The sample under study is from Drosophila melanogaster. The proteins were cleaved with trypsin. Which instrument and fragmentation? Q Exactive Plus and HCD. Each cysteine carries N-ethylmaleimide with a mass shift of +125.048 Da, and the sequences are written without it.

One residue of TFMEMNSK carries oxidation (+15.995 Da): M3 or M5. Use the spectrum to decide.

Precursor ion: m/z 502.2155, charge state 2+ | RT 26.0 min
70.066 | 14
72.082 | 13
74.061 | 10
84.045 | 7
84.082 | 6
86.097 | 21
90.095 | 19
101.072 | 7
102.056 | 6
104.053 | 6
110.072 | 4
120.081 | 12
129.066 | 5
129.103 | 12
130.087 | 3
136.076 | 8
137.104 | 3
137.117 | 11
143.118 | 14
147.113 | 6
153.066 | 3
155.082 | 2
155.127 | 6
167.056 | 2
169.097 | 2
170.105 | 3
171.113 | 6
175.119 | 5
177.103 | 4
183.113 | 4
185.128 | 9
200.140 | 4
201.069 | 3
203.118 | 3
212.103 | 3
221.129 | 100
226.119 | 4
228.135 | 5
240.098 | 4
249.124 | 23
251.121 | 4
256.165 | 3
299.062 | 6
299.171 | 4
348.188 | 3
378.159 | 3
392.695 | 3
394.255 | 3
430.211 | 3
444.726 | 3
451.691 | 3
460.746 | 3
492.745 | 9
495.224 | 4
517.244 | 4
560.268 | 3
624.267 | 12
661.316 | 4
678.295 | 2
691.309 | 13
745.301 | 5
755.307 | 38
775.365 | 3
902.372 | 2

The modification is placed on M5, which gives TFMEM(+15.99)NSK. Compatible with y4 at 495.224 and y5 at 624.267: M5. Not compatible: M3.

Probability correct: 0.99
Peaks accounted for: 74.061 -> a1; 84.045 -> immonium E-H2O; 84.082 -> immonium K-NH3; 102.056 -> immonium E; 104.053 -> immonium M; 120.081 -> immonium F; 129.103 -> y1-H2O; 130.087 -> y1-NH3; 147.113 -> y1; 221.129 -> a2; 249.124 -> b2; 348.188 -> y3; 378.159 -> y6 2+; 451.691 -> y7 2+; 495.224 -> y4; 560.268 -> y5-CH4SO; 624.267 -> y5; 691.309 -> y6-CH4SO; 755.307 -> y6; 902.372 -> y7